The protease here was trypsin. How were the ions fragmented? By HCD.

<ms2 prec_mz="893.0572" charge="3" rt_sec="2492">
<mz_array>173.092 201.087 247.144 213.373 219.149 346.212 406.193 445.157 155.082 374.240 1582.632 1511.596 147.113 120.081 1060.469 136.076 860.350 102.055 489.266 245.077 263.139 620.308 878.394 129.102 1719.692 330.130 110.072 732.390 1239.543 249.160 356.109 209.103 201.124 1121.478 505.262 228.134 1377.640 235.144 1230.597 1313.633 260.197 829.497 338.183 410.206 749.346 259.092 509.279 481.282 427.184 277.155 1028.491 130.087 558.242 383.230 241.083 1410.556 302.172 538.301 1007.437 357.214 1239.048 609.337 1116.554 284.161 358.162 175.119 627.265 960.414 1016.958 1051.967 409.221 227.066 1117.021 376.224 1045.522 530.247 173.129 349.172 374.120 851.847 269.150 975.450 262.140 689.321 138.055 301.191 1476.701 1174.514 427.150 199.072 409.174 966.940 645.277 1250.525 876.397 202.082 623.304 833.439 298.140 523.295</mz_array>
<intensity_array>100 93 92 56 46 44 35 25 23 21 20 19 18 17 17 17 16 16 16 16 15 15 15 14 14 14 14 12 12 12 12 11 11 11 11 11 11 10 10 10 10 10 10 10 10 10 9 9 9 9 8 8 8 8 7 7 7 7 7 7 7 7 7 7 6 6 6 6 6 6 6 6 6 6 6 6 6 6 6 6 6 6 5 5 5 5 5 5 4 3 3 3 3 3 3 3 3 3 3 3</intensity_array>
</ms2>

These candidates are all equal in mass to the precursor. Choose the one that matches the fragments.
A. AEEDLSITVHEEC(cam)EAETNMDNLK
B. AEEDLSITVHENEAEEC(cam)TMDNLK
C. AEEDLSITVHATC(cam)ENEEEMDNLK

C, i.e. AEEDLSITVHATC(cam)ENEEEMDNLK. b and y ions matched in the spectrum: 19 for A, 19 for B and 26 for C.

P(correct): 99%
Fragment matches:
| m/z | ion |
|---|---|
| 102.055 | immonium E |
| 110.072 | immonium H |
| 129.102 | y(1)-H2O |
| 130.087 | y(1)-NH3 |
| 147.113 | y(1) |
| 173.092 | a(2) |
| 173.129 | internal LS-CO |
| 201.087 | b(2) |
| 201.124 | internal LS |
| 209.103 | internal HA |
| 227.066 | internal ED-H2O |
| 228.134 | internal NL |
| 241.083 | internal EE-H2O |
| 245.077 | internal ED |
| 259.092 | internal EE |
| 260.197 | y(2) |
| 284.161 | internal SIT-H2O |
| 302.172 | internal SIT |
| 330.130 | b(3) |
| 338.183 | internal TVH |
| 356.109 | internal EED-H2O |
| 357.214 | y(3)-NH3 |
| 358.162 | internal EDL |
| 374.120 | internal EED |
| 374.240 | y(3) |
| 409.221 | internal TVHA |
| 427.150 | b(4)-H2O |
| 445.157 | b(4) |
| 489.266 | y(4) |
| 530.247 | a(5) |
| 558.242 | b(5) |
| 620.308 | y(5) |
| 627.265 | b(6)-H2O |
| 645.277 | b(6) |
| 749.346 | y(6) |
| 851.847 | y(14)-NH3^2+ |
| 860.350 | y(14)^2+ |
| 878.394 | y(7) |
| 960.414 | y(16)^2+ |
| 1007.437 | y(8) |
| 1016.958 | y(17)^2+ |
| 1051.967 | y(18)-NH3^2+ |
| 1060.469 | y(18)^2+ |
| 1117.021 | y(19)^2+ |
| 1121.478 | y(9) |
| 1174.514 | y(20)^2+ |
| 1239.048 | y(21)^2+ |
| 1239.543 | y(21)^2+ iso1 |
| 1250.525 | y(10) |
| 1410.556 | y(11) |
| 1511.596 | y(12) |
| 1582.632 | y(13) |
| 1719.692 | y(14) |